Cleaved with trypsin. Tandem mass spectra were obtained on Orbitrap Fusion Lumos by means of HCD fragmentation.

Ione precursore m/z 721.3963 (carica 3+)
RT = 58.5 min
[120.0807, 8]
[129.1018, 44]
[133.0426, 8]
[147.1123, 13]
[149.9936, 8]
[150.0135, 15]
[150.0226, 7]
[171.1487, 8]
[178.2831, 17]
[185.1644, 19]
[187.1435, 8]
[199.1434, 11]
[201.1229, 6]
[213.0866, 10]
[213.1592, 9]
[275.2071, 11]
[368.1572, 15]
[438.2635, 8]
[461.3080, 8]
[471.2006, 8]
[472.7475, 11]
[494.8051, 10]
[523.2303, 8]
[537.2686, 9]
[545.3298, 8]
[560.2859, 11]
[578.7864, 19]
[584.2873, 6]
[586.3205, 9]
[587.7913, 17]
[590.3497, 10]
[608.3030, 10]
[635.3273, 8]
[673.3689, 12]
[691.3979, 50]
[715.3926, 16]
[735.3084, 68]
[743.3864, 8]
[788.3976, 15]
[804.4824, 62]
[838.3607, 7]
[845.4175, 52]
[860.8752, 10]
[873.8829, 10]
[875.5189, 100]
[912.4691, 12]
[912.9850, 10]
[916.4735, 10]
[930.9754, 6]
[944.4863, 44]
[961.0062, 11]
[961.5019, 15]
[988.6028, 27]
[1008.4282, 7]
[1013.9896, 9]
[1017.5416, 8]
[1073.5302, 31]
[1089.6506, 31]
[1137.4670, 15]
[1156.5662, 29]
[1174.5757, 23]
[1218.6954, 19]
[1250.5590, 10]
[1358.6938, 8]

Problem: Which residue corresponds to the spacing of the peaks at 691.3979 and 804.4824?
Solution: A residue mass of 113.0841, that of leucine or isoleucine (L/I), matches the observed gap of 113.0845.

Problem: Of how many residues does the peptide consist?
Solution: Peptide length = 20 residues.

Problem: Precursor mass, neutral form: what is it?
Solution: 2161.167 Da, the result of (m/z minus 1.00728) times 3.

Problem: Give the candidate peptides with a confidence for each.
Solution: KIC[Carbamidomethyl]SALDGVETLAITESVKK 99%

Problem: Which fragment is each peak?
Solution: 129.1018 is y1-H2O, 133.0426 is imm C(cam), 147.1123 is y1, 275.2071 is y2, 438.2635 is y8++, 461.3080 is y4, 472.7475 is b9++, 494.8051 is y9++, 537.2686 is b10++, 545.3298 is y10++, 560.2859 is b5, 578.7864 is b11-H2O++, 587.7913 is b11++, 590.3497 is y5, 635.3273 is b12-H2O++, 673.3689 is b6, 691.3979 is y6, 715.3926 is p-H2O+++, 788.3976 is b7, 804.4824 is y7, 845.4175 is b8, 875.5189 is y8, 944.4863 is b9, 961.0062 is y18++, 961.5019 is y18++ M+1, 988.6028 is y9, 1017.5416 is y19++, 1073.5302 is b10, 1089.6506 is y10, 1156.5662 is b11-H2O, 1174.5757 is b11, 1218.6954 is y11, 1358.6938 is b13

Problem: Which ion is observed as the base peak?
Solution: Peak at m/z 875.5189, assigned y8: the last 8 residues (AITESVKK), charge 1+.

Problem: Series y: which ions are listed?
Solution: y1, y2, y4, y5, y6, y7, y8, y9, y10, y11, y18 and y19.

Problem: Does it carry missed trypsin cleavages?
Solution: Number missed: 2, directly after K1 and K19.